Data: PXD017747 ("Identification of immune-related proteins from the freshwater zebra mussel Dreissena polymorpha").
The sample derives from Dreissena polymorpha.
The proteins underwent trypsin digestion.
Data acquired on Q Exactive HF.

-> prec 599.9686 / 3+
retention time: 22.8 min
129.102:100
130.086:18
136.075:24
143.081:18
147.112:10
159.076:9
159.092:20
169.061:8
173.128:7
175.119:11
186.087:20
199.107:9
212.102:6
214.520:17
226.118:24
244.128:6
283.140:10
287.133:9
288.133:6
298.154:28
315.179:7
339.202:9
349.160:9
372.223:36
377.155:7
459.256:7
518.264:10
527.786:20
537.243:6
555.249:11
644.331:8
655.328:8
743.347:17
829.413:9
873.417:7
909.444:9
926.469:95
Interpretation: AATGQEWKPGQGGASPQK, very high, 99%
PTMs: none | Formula: C77H120N24O26 | Precursor mass error: +1.9 ppm | Intensity explained: 69% | Cleavages seen: 9 of 17 | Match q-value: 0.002 | Measured neutral mass: 1796.884 Da | Order not shown by the fragments: G4-W7, G10-Q11, G12-A14, P16-Q17
Fragment assignments: y1+ at 147.112 | y3+ at 372.223 | y4+ at 459.256 | y7+ at 644.331 | y9+ at 829.413 | y10+ at 926.469 | y11++ at 527.786 | b2+ at 143.081 | b3+ at 244.128 | y1-H2O+ at 129.102 | y1-NH3+ at 130.086 | y10-NH3+ at 909.444 | b3-H2O+ at 226.118 | b4-H2O+ at 283.140 | int. TG at 159.076 | int. GQ at 186.087 | int. TGQ at 287.133 | int. WK at 315.179 | immonium W at 159.092